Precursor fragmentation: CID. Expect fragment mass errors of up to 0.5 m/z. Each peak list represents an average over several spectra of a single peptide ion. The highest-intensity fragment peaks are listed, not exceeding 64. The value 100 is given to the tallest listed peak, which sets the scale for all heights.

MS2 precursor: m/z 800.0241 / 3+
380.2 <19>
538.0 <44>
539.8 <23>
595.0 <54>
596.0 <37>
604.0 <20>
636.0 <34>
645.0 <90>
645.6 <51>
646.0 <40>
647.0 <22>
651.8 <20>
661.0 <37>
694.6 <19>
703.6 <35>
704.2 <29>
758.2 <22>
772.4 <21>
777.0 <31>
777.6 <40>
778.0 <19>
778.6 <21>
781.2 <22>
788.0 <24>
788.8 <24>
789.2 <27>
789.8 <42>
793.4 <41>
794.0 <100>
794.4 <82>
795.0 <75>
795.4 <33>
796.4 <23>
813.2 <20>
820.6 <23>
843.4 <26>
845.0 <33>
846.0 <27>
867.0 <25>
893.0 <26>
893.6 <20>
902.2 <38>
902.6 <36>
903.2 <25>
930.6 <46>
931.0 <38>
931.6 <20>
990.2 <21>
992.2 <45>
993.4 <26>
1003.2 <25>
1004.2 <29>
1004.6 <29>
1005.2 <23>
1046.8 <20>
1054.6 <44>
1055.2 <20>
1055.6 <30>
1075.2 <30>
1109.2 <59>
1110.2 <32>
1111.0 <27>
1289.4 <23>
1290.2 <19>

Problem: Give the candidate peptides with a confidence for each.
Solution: KM[Oxidation]EIM[Oxidation]DDDVPSLFSYGFTDR, 0.99

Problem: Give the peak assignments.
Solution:
538.0,y4
595.0,y5
604.0,b10++
645.0,y11++
694.6,y12++ or b12-H2O++
703.6,b12++
758.2,y6
777.6,b13++
794.0,p-H2O+++
820.6,b14++
902.2,b15++
930.6,b16++
992.2,y8
1004.2,b17++
1054.6,b18++
1109.2,b9
1110.2,b9 iso1
1289.4,y11

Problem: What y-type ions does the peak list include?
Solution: y4, y5, y6, y8 and y11.

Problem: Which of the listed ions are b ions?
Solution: b9, b10, b12, b13, b14, b15, b16, b17 and b18.

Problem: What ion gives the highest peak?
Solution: m/z 794.0 = p-H2O+++; the whole peptide after loss of water.